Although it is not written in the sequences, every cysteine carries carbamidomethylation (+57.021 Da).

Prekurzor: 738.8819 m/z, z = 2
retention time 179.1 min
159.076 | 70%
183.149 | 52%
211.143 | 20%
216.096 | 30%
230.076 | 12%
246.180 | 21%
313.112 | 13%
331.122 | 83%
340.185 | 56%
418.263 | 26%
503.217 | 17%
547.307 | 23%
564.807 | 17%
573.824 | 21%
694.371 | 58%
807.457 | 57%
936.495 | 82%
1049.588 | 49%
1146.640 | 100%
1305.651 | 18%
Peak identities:
- 1146.640: y(10)
- 331.122: b(4)
- 936.495: y(8)
- 159.076: b(2)
- 694.371: y(6)
- 807.457: y(7)
- 340.185: int PLE
- 183.149: int PL-CO
- 1049.588: y(9)
- 216.096: b(3)
- 418.263: y(4)
- 547.307: y(5)
- 246.180: y(2)
- 573.824: y(10)^2+
- 211.143: int PL
- 564.807: y(10)-H2O^2+
- 313.112: b(4)-H2O
- 230.076: int GGD
ID: TGGDPLELFETAVK
Match confidence: 0.60
Next best: TGGDPIELFETAVK 0.40

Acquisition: Protease used: trypsin. MS used: Q Exactive.